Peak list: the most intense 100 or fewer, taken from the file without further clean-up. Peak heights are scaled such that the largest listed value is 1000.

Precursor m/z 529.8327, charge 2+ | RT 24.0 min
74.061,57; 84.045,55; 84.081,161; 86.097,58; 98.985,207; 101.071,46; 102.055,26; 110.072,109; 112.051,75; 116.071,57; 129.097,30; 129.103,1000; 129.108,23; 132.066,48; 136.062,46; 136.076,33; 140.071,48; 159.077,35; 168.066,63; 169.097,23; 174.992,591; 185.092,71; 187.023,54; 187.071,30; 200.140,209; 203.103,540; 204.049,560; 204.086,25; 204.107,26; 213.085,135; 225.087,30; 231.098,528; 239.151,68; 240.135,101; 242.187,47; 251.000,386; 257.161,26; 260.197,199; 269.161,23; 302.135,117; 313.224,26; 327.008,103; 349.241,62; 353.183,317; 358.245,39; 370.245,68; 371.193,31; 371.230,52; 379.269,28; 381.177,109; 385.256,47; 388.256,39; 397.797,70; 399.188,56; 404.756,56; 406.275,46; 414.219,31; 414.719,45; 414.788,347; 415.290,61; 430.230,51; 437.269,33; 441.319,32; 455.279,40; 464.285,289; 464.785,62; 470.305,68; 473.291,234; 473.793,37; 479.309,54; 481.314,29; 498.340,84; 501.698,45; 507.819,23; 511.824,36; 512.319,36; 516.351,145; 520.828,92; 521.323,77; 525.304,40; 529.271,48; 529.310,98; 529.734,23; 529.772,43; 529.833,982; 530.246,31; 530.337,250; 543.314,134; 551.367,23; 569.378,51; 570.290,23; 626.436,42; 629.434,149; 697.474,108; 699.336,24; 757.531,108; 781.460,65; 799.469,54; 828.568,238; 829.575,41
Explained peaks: y2 +KL at 260.20; y3 +Q at 388.26; y4 +K at 516.35; y5 +I at 629.43; y6 +K at 757.53; y6^2+ at 379.27; y7 +A at 828.57; y7^2+ at 414.79; y8^2+ +E at 479.31; b2 +TE at 231.10; b3 +A at 302.14; b4 +K at 430.23; b5 +I at 543.31; b7 +KQ at 799.47; b8^2+ +K at 464.29; y2-H2O at 242.19; y3-H2O at 370.25; y3-NH3 at 371.23; y4-H2O at 498.34; y7-NH3^2+ at 406.28; y8-H2O^2+ at 470.31; b2-H2O at 213.09; b5-H2O at 525.30; b7-H2O at 781.46; b8-H2O^2+ at 455.28; a1 at 74.06; a2 at 203.10; p-H2O^2+ at 520.83; p-NH3^2+ at 521.32; p^2+ at 529.83; int. AKI at 313.22; int. KQK at 385.26; int. AKIK at 441.32; imm. E-H2O at 84.05; imm. K-NH3 at 84.08; imm. L/I at 86.10; imm. Q at 101.07; imm. E at 102.06; a2 isotope at 204.11; y7^2+ isotope at 415.29; b8^2+ isotope at 464.79; p^2+ isotope at 530.34; y7 isotope at 829.58
ID: TEAKIKQKL
Confidence: 0.99
Elemental formula: C47H87N13O14
Error: +1.2 ppm
Intensity explained: 49%
Cleavages seen: 8 of 8
Source protein: Structural maintenance of chromosomes protein 1A (SMC1A, Q14683)
Position in protein: 417-425
Taxon: Homo sapiens
Measured neutral mass: 1057.651 Da

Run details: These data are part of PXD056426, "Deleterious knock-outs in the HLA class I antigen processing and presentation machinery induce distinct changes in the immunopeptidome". In terms of species, the sample is from Homo sapiens. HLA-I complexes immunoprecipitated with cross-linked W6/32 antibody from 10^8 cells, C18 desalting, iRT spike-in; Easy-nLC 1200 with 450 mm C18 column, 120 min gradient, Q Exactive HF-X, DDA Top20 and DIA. Experimental condition: strain: HAP1; material: cultured cells; extract: HLA class I immunopeptides (W6/32 immunoprecipitation). Data were acquired on peptides that had not been treated with a protease. Fragmentation mode: HCD.